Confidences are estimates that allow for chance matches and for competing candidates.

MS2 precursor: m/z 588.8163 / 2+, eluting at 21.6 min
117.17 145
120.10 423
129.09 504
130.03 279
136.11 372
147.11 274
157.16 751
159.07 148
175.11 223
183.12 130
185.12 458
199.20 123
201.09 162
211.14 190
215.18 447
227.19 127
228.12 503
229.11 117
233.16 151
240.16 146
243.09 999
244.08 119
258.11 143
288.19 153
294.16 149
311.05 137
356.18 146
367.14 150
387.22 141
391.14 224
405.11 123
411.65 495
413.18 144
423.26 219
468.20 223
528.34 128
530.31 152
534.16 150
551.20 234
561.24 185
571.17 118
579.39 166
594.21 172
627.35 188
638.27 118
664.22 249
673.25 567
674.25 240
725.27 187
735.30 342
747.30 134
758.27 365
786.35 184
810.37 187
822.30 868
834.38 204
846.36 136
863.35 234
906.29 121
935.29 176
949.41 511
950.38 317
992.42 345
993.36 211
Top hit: ALEQAIQEFK
Probability: 99%
Other candidates: -
Mods: none; Monoisotopic mass: 1175.6186 Da; Mass error: -0.5 ppm; Matched intensity: 29%; Bond coverage: 7 of 9; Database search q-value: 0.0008; From protein: DNA methyltransferase 1-associated protein 1 (DMAP1, Q7K3D8); Position in protein: 350-359; Organism: Drosophila melanogaster; Neutral mass: 1175.618 Da; Stretches of unproven order: A1-L2, Q7-E8
Annotated peaks:
  120.10 imm(F)
  129.09 y1-H2O
  147.11 y1
  157.16 a2
  185.12 b2
  294.16 y2
  405.11 y3-H2O
  423.26 y3 or y7-H2O²⁺
  534.16 y4-NH3
  551.20 y4
  664.22 y5
  735.30 y6
  846.36 y7-NH3
  863.35 y7
  992.42 y8
  993.36 y8+i

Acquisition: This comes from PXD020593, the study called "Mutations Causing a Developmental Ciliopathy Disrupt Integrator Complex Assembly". Species listed for the study: Drosophila melanogaster and Homo sapiens. The study identifies INTS13 germline variants in families with an oral-facial-digital ciliopathy and tests how they affect Integrator complex assembly. These runs are affinity pull-downs from nuclear extracts of S2 cells expressing tagged wild-type INTS13, the two patient-derived INTS13 variants, or INTS15, compared with control pull-downs, to identify co-purifying Integrator subunits. Sample conditions: strain: S2. Digest: trypsin. For these measurements the instrument was Orbitrap Fusion. Fragments were measured at unit resolution, so match them within 0.5 m/z.